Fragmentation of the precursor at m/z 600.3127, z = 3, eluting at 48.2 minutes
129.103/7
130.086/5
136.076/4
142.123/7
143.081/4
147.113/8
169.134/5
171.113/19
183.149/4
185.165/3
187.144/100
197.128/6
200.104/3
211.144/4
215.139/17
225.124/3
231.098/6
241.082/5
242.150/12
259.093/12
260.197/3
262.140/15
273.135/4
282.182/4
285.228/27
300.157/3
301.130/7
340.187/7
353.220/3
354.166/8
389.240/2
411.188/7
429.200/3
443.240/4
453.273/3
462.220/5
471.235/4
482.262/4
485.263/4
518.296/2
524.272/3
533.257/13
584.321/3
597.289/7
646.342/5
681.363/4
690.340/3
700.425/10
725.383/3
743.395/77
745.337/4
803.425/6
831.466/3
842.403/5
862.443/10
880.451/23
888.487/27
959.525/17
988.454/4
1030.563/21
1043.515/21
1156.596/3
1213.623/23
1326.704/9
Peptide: TIEELGIYHPIAAEDK [99%]
Modified residues: none; Molecular formula: C81H127N19O27; Backbone bonds with an ion: 12 of 15; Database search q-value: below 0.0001; Neutral mass: 1797.916 Da; Order not shown by the fragments: T1-I2, A13-E14
Fragment annotation: 129.10: y1-H2O | 130.09: y1-NH3 | 136.08: imm Y | 143.08: AA internal | 147.11: y1 | 183.15: PI-CO internal | 187.14: a2 | 197.13: b2-H2O | 211.14: PI internal | 215.14: b2 | 231.10: EE-CO internal | 241.08: EE-H2O internal | 259.09: EE internal | 262.14: y2 | 273.14: YH-CO internal | 282.18: PIA internal | 300.16: ELG internal | 301.13: YH internal | 353.22: PIAA internal | 429.20: EELG internal | 462.22: y4 | 471.24: GIYH internal | 482.26: PIAAE internal | 485.26: IEEL internal | 533.26: y5 | 597.29: PIAAED internal | 646.34: y6 | 725.38: y7-H2O | 743.40: y7 | 862.44: y8-H2O | 880.45: y8 | 1043.52: y9 | 1156.60: y10 | 1213.62: y11 | 1326.70: y12
Looks chimeric with: AVAAGMTPLELK (2+, m/z 600.84): 171.11: b2 | 242.15: b3 | 260.20: y2 | 389.24: y3 | 700.43: y6 | 831.47: y7 | 888.49: y8 | 959.53: y9 | 1030.56: y10

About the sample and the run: The sample: organism: Treponema phagedenis; material: cell pellet. Protease used: trypsin. Analysis was carried out on Q Exactive.